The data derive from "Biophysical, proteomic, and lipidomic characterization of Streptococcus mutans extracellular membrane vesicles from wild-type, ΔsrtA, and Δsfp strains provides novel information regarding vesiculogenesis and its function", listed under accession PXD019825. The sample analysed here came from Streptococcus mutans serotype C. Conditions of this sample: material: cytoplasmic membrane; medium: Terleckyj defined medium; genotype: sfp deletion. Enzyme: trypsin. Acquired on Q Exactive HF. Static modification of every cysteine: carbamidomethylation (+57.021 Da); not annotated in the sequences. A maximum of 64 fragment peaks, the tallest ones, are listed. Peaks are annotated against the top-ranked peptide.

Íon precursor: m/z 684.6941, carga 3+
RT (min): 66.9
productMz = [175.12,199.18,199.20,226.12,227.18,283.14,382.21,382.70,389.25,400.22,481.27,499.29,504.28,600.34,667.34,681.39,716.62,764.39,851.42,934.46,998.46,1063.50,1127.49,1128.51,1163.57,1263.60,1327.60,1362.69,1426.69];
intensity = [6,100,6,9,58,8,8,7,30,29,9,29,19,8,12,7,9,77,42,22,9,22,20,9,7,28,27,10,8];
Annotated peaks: 175.12 is y1; 199.18 is a2; 227.18 is b2; 382.70 is y6++; 389.25 is y3; 400.22 is int. VGDK; 504.28 is y4; 667.34 is y5; 764.39 is y6; 851.42 is y7; 934.46 is y8-CH4SO; 998.46 is y8; 1063.50 is y9-CH4SO; 1127.49 is y9; 1327.60 is y11; 1362.69 is y12-CH4SO; 1426.69 is y12
Top candidate: ILVGDKVTVEM[Oxidation]SPYDLTR (99%)
Chemical formula: C90H150N22O30S
Theoretical neutral mass: 2051.0609 Da
Error: -0.2 ppm
Bond coverage: 11 of 17
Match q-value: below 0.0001
Species: Streptococcus mutans
Residues the ladder does not order: V3-K6, T8-V9, L16-T17